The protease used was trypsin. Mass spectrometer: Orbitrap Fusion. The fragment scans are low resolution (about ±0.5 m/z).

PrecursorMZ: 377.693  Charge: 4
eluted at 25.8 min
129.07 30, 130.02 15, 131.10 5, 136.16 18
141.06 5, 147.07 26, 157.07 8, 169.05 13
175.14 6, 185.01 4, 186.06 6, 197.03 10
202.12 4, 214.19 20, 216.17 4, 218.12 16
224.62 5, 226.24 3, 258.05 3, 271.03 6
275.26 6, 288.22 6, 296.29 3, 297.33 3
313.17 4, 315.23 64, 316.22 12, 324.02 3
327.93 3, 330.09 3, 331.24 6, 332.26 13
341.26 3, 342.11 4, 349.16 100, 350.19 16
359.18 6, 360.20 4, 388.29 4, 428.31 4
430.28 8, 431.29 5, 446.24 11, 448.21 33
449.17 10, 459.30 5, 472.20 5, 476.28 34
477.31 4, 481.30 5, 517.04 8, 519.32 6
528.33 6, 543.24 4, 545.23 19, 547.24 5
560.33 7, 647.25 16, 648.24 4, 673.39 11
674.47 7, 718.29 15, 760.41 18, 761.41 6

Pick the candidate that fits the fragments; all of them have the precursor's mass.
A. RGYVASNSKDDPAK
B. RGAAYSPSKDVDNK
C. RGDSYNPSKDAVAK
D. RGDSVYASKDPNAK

A, i.e. RGYVASNSKDDPAK. The b and y ions that match come to 15 for A, 9 for B, 11 for C and 10 for D.

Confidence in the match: confident, 99%
Annotated peaks:
m/z 349.16: a3
m/z 315.23: y3
m/z 476.28: b4
m/z 129.07: y1-H2O or a1
m/z 147.07: y1
m/z 214.19: b2
m/z 545.23: y5
m/z 136.16: imm Y
m/z 760.41: y7
m/z 218.12: y2
m/z 673.39: y6
m/z 197.03: b2-NH3
m/z 517.04: y10++
m/z 430.28: y4
m/z 761.41: y7 isotope
m/z 359.18: b3-H2O
m/z 481.30: y9++
m/z 459.30: b4-NH3
m/z 547.24: b5
m/z 477.31: b4 isotope